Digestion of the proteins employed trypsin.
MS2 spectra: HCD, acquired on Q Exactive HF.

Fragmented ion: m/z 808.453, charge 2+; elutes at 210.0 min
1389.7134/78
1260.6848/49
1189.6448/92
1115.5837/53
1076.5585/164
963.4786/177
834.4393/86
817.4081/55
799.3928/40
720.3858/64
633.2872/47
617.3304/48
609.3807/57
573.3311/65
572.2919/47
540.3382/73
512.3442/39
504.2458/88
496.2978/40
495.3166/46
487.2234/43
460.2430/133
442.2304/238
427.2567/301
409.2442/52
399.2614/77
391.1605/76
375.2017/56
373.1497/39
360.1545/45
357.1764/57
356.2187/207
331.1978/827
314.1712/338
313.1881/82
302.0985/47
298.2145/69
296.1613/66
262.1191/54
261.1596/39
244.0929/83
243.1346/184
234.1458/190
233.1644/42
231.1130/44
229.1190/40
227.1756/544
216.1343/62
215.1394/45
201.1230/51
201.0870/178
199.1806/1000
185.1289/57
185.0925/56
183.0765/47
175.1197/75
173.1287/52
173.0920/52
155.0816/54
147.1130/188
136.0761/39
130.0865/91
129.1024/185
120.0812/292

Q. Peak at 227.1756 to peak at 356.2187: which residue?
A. The separation is 129.0431, consistent with glutamate (E) at residue mass 129.0426.

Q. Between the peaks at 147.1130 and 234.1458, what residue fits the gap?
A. The residue matching the gap of 87.0328 is serine (S), residue mass 87.0320.

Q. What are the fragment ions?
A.
147.1130  y1
234.1458  y2
331.1978  y3
460.2430  y4
573.3311  y5
720.3858  y6
834.4393  y7
963.4786  y8
1076.5585  y9
1189.6448  y10
1260.6848  y11
1389.7134  y12
227.1756  b2
356.2187  b3
427.2567  b4
540.3382  b5
129.1024  y1-H2O
130.0865  y1-NH3
216.1343  y2-H2O
313.1881  y3-H2O
314.1712  y3-NH3
442.2304  y4-H2O
817.4081  y7-NH3
409.2442  b4-H2O
199.1806  a2
399.2614  a4
512.3442  a5
173.0920  EA-CO internal
183.0765  EA-H2O internal
185.0925  PS internal
185.1289  AL internal
201.0870  EA internal
215.1394  IE-CO internal
233.1644  FL-CO internal
243.1346  IE internal
244.0929  EN internal
261.1596  FL internal
262.1191  NF internal
298.2145  ALI internal
357.1764  IEN internal
373.1497  ENF-H2O internal
375.2017  NFL internal
391.1605  ENF internal
504.2458  IENF internal
120.0812  F immonium

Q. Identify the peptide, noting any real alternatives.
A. LIEALIENFLEPSK (prob. 0.99)

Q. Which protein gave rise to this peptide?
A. Phosphoglucomutase 2 like 1 (PGM2L1, A0ABI7YCV8), residues 636 to 649.

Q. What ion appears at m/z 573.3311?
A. The identity of the m/z 573.3311 peak is y5: the last 5 residues (LEPSK), charge 1+.